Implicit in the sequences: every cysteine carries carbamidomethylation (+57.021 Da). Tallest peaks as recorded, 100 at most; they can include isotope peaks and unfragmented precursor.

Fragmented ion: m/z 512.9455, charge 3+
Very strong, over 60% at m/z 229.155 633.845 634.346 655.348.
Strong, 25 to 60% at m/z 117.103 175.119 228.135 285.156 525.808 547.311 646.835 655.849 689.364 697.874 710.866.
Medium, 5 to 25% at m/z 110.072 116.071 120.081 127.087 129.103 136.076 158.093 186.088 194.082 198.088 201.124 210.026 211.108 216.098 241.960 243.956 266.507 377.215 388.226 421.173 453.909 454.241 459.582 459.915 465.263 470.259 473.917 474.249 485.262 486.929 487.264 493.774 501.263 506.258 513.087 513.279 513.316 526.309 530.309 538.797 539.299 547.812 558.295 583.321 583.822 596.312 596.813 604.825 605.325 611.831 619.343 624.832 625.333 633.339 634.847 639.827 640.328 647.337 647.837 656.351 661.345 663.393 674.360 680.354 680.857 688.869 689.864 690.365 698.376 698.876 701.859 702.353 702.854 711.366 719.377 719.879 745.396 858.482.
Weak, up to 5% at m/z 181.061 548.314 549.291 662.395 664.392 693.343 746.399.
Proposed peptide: VQTDFK(carb)RIETTR
Probability: 85%
Other contenders: none close
PTMs: carbamylation on K6
Theoretical neutral mass: 1535.8056 Da
Mass error: +5.9 ppm
Intensity explained: 35%
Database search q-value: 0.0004
Source protein: Putative Outer membrane efflux protein (NITINOP_3265, A0A0S4KXZ3)
Observed mass: 1535.815 Da
Residues whose order the peaks leave open: F5-K6
Annotation: 175.119: y1; 377.215: y3; 506.258: y4; 619.343: y5; 388.226: y6(2+); 547.311: y8(2+); 604.825: y9(2+); 655.348: y10(2+); 719.377: y11(2+); 228.135: b2; 158.093: y1-NH3; 465.263: y7-NH3(2+); 538.797: y8-NH3(2+); 596.312: y9-NH3(2+); 646.835: y10-NH3(2+); 710.866: y11-NH3(2+); 211.108: b2-NH3; 120.081: F immonium; 539.299: y8-NH3(2+) iso1; 547.812: y8(2+) iso1; 548.314: y8(2+) iso2; 596.813: y9-NH3(2+) iso1; 605.325: y9(2+) iso1; 647.337: y10-NH3(2+) iso1; 647.837: y10-NH3(2+) iso2; 655.849: y10(2+) iso1; 656.351: y10(2+) iso2; 711.366: y11-NH3(2+) iso1; 719.879: y11(2+) iso1

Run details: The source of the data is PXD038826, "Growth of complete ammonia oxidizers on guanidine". The sample under study is from Candidatus Nitrospira inopinata. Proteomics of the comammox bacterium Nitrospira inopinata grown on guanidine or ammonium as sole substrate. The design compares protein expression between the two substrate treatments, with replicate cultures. Digestion of the proteins employed trypsin. Fragmentation: HCD; instrument: Q Exactive HF.